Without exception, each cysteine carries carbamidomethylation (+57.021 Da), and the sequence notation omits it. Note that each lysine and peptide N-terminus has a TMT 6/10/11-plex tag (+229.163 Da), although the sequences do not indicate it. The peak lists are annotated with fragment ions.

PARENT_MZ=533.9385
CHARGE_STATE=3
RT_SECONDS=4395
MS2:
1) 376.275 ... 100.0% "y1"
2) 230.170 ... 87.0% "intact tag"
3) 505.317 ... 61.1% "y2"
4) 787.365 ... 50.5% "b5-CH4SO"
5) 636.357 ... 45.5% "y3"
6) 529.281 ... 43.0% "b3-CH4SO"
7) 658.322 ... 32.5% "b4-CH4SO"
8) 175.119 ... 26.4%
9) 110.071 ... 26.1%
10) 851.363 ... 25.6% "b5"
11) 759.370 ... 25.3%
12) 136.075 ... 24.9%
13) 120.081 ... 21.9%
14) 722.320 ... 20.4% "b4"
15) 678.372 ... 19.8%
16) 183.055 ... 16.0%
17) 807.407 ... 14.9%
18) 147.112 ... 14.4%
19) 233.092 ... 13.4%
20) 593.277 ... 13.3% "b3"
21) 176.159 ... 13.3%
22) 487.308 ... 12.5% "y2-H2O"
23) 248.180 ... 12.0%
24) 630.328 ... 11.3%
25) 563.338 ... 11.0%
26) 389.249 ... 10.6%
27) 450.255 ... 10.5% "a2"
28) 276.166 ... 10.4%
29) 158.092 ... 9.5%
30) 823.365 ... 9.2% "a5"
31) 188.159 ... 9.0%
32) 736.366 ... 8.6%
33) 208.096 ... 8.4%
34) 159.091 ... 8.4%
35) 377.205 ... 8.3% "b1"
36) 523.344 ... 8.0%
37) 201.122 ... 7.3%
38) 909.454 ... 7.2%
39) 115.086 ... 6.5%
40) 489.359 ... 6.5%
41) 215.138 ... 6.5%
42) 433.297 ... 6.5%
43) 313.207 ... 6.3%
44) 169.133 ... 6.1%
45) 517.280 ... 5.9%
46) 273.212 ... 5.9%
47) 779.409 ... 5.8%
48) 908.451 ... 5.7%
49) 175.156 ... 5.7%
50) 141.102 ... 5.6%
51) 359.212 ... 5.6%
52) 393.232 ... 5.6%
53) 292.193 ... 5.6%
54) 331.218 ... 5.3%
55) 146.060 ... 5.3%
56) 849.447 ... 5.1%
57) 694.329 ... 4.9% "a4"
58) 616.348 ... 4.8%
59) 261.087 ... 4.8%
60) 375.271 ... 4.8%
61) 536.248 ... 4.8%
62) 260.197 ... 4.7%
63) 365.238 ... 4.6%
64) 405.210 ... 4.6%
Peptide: M[Oxidation]TDEEIMEK
Confidence in the match: very strong, 99%
Other contenders: none
Monoisotopic mass: 1598.7937 Da
Precursor error: -0.0 ppm
Backbone bonds with an ion: 7 of 8
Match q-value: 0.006
Source protein: Serine/threonine-protein kinase PAK 2 (PAK2, Q13177)
Location: 227-235
Species: Homo sapiens
Precursor neutral mass: 1598.794 Da
Order not shown by the fragments: T2-D3

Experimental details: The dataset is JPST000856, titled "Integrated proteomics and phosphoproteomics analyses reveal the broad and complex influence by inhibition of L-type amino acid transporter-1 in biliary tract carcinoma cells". Material from Homo sapiens was analysed. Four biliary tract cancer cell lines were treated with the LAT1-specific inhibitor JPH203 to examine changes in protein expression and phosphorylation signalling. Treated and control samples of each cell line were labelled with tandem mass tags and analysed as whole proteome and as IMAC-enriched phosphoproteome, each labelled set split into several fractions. Conditions of this sample: strain: KKU-100; material: biliary tract cancer cells; extract: whole proteome. The protein sample was treated with trypsin for digestion. The peptides were measured on Q Exactive.